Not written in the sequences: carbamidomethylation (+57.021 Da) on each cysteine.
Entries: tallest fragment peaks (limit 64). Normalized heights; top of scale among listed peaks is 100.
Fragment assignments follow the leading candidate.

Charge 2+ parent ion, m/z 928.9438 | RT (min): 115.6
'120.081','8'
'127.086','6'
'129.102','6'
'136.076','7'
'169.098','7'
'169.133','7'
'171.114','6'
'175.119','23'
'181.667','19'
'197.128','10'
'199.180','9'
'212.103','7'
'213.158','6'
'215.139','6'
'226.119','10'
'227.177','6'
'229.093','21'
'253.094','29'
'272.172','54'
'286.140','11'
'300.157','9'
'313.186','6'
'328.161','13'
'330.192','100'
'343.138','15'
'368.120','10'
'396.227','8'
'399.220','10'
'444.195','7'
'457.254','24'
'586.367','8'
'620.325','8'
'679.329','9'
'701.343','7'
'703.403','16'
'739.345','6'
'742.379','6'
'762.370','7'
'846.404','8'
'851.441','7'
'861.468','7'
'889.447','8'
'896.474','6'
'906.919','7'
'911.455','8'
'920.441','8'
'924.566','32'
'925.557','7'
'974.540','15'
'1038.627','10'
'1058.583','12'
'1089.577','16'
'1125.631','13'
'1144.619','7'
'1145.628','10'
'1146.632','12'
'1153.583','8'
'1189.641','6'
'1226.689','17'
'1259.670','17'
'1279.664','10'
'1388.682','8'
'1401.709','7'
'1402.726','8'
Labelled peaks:
y1 175.119
b2 253.094
b3 368.120
y5 620.325
y7 861.468
p-NH3++ 920.441
y8 974.540
y9 1089.577
y11 1259.670
Top hit: DHDTEGLDIQIMSQVR [very high, 99%]
Modifications: none
Calculated monoisotopic mass: 1855.8734 Da
Precursor error: -0.2 ppm
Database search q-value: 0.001
Neutral mass: 1855.873 Da
Stretches of unproven order: D1-H2, T4-E5, G6-L7, Q10-I11, M12-V15
Likely interfering peptide: NNNLPLANPVNPTSITSNPQILLANR, charge 3, m/z 929.17; its peaks: b2 229.093, b3 343.138, y5 586.367, b8 851.441, y8 924.566, y11 1226.689

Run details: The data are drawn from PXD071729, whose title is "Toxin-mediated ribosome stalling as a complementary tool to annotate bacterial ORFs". Species of origin: Mycobacterium tuberculosis H37Rv. Digestion: trypsin. MS instrument: Orbitrap Eclipse.